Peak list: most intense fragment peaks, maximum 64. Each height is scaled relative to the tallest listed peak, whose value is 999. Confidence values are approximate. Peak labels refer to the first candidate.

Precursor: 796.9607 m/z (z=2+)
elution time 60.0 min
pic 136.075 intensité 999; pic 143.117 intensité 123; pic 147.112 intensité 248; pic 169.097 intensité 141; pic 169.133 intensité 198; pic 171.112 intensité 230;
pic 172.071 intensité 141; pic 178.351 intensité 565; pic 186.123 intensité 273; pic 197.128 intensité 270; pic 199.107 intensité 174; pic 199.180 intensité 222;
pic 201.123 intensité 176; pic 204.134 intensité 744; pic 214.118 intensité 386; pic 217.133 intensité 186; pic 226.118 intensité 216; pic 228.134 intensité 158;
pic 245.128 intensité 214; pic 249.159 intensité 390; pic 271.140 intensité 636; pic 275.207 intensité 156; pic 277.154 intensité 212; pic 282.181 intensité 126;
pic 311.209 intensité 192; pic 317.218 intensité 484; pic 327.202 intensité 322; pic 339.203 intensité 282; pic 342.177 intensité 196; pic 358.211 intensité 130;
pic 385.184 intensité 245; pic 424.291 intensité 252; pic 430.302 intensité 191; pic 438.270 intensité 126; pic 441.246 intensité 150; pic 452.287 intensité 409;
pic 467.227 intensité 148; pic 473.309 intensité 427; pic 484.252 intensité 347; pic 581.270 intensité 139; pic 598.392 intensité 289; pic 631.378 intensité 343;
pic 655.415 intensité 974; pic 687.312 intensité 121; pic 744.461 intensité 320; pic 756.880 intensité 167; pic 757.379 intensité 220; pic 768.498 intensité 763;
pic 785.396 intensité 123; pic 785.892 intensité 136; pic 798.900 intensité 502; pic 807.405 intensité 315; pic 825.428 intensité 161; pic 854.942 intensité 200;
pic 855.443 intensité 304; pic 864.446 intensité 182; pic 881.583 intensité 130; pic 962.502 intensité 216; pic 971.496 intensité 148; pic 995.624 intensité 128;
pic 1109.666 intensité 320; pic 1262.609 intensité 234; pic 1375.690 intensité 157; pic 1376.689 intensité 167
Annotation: y1 +K at 147.112, y2 +G at 204.134, y3 +I at 317.218, y4 +L at 430.302, y6 +PA at 598.392, y7 +G at 655.415, y8 +I at 768.498, y9 +I at 881.583, y10 +N at 995.624, y11 +N at 1109.666, b2 +[Carbamyl]-AV at 214.118, b3 +G at 271.140, b4 +N at 385.184, b5 +V at 484.252, b8 +NNI at 825.428, b5-17 at 467.227, b6-17 at 581.270, b8-18 at 807.405, a2 at 186.123, int. GPA at 226.118, int. PAL at 282.181, int. IGPA at 339.203, int. NNI at 342.177, int. VNNI at 441.246, int. PALIG at 452.287
Leading candidate: [Carbamyl]-AVGNVNNIIGPALIGK, leaning
Observed mass: 1591.907 Da

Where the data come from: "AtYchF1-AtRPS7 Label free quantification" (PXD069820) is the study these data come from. Organism of origin: Arabidopsis thaliana. The sample: material: whole seedlings; time: 11 days old. The peptides result from digestion with trypsin. Tandem mass spectra were obtained on Orbitrap Fusion Lumos by means of HCD fragmentation.